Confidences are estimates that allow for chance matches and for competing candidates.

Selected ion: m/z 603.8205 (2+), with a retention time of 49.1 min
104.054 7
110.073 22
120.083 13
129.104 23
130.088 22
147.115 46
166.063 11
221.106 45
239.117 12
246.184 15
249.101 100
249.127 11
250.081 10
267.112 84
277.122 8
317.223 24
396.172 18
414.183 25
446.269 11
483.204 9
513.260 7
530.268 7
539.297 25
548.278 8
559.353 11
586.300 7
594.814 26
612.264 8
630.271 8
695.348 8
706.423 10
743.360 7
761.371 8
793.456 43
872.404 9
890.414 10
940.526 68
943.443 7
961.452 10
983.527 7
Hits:
- EHFSFLEAVK (near certain)
Mods: none; Chemical formula: C57H83N13O16; Theoretical neutral mass: 1205.6081 Da; Precursor error: +15.2 ppm; Matched intensity: 82%; Backbone bonds with an ion: 9 of 9; Source protein: isochorismate synthase (RAK27_10685, A0AAW9JWX6); Taxon: Carnobacterium maltaromaticum
Interpreted peaks:
104.054 7 n/a
110.073 22 imm. H
120.083 13 imm. F
129.104 23 y1-H2O
130.088 22 y1-NH3
147.115 46 y1
166.063 11 n/a
221.106 45 n/a
239.117 12 a2
246.184 15 y2
249.101 100 b2-H2O
249.127 11 n/a
250.081 10 n/a
267.112 84 b2
277.122 8 n/a
317.223 24 y3
396.172 18 b3-H2O
414.183 25 b3
446.269 11 y4
483.204 9 b4-H2O
513.260 7 n/a
530.268 7 n/a
539.297 25 y9++
548.278 8 n/a
559.353 11 y5
586.300 7 n/a
594.814 26 prec-H2O++
612.264 8 n/a
630.271 8 b5-H2O
695.348 8 n/a
706.423 10 y6
743.360 7 b6-H2O
761.371 8 b6
793.456 43 y7
872.404 9 b7-H2O
890.414 10 b7
940.526 68 y8
943.443 7 b8-H2O
961.452 10 b8
983.527 7 n/a

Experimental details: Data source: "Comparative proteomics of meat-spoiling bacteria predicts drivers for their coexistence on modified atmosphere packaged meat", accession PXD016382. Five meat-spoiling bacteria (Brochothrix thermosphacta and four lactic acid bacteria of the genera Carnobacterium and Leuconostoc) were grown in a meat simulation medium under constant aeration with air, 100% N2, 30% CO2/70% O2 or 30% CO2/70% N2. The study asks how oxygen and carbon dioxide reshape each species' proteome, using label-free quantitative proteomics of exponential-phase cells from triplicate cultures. Sample details: material: bacterial cells; medium: meat simulation medium; time: exponential growth phase. Cleavage enzyme: trypsin. Peptides were fragmented with HCD and the spectra were recorded on Q Exactive HF-X.